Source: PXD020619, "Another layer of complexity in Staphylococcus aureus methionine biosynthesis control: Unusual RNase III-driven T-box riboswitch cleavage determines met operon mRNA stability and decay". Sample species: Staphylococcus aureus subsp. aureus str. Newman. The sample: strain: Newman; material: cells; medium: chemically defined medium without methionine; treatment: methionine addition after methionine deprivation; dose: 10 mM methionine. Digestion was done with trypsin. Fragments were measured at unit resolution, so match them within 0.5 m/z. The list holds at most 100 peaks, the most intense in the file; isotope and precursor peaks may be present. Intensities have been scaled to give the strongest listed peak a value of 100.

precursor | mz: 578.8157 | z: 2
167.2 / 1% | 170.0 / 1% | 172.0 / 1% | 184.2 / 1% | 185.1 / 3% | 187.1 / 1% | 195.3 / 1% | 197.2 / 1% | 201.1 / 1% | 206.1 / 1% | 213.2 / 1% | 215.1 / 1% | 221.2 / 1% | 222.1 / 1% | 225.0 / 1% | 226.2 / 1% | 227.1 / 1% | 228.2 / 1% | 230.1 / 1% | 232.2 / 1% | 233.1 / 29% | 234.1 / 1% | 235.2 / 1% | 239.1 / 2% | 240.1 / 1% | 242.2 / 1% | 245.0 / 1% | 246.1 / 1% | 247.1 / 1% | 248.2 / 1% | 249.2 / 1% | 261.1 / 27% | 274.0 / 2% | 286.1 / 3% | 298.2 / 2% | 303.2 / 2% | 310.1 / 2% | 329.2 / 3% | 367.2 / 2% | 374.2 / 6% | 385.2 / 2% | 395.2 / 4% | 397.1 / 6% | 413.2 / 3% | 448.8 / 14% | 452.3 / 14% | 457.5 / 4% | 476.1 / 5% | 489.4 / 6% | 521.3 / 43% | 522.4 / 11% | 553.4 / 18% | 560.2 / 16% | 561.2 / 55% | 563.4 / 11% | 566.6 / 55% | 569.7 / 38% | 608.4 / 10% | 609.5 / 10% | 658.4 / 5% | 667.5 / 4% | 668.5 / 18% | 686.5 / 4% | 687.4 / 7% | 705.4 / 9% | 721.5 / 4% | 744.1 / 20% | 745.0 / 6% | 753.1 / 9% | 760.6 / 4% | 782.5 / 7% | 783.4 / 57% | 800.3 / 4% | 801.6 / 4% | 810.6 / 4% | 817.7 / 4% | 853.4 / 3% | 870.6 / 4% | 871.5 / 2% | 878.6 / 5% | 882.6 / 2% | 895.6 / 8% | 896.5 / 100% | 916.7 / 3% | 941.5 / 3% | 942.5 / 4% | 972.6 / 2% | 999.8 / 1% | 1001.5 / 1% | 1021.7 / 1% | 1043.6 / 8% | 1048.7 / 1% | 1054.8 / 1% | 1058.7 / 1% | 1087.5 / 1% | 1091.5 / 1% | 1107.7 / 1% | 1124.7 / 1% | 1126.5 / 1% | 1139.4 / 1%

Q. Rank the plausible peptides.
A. IFIDDTPGIR[Label:13C(6)15N(4)] 0.99

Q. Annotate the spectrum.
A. 185.1 -> y1 | 233.1 -> a2 | 261.1 -> b2 | 298.2 -> y2 | 374.2 -> b3 | 448.8 -> y8²⁺ | 452.3 -> y4 | 489.4 -> b4 | 553.4 -> y5 | 569.7 -> p-H2O²⁺ | 668.5 -> y6 | 687.4 -> b6-H2O | 705.4 -> b6 | 783.4 -> y7 | 878.6 -> y8-H2O | 896.5 -> y8 | 972.6 -> b9 | 1043.6 -> y9

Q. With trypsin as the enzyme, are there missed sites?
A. None present.

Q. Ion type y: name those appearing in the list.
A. y1, y2, y4, y5, y6, y7, y8 and y9.

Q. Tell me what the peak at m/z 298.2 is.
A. The identity of the m/z 298.2 peak is y2: the last 2 residues (IR), charge 1+.

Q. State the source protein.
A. Replicative DNA helicase (dnaB, A0A0H3K9T5), residues 289 to 298.